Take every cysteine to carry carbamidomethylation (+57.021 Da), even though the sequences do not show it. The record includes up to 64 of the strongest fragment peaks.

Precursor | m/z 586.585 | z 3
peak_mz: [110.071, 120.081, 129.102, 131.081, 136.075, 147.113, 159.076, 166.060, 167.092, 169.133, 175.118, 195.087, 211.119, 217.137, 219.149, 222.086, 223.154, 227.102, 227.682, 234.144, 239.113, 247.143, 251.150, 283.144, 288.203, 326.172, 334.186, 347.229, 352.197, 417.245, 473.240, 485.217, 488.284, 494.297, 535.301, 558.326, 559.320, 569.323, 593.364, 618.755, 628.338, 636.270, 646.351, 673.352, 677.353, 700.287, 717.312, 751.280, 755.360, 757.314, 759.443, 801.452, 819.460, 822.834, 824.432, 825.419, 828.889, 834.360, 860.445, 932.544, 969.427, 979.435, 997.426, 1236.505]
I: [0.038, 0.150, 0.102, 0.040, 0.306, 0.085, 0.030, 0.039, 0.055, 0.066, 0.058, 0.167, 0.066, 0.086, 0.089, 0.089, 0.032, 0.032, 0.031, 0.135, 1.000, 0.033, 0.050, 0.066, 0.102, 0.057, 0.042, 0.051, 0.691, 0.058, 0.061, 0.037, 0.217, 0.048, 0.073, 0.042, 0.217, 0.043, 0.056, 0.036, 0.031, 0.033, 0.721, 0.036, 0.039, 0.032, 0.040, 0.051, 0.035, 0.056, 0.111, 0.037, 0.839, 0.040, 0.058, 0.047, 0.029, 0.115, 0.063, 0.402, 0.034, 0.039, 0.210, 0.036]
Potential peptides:
  IMNYDEFQHCWSK, highly likely
Mods: only the fixed ones | Theoretical neutral mass: 1756.7338 Da | Explained intensity: 15% | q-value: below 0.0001 | Protein match: DNA dC->dU-editing enzyme APOBEC-3G (APOBEC3G, Q9HC16) | Protein positions: 151-163 | Taxon: Homo sapiens | Neutral mass: 1756.733 Da | Order not shown by the fragments: D5-Q8, H9-W11
What each peak is: imm(H) 110.071; imm(F) 120.081; y1-H2O 129.102; imm(Y) 136.075; y1 147.113; a2 217.137; y2 234.144; y9++ 618.755; y10++ 700.287; y5 717.312; y11++ 757.314; y12++ 822.834; y9 1236.505
Apparently also in the isolation window: THLPEVFLSK (2+), giving b2 239.113; y3 347.229; b3 352.197; y4 494.297; y5 593.364; y7 819.460; b7 824.432; y8 932.544

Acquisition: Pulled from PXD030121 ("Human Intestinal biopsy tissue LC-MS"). Material from Homo sapiens was analysed. The sample: material: colon biopsy tissue; clinical group: severe ulcerative colitis; treatment: none (no infliximab history). Digestion was done with trypsin. Instrument used: Orbitrap Exploris 480. Fragmentation used: HCD.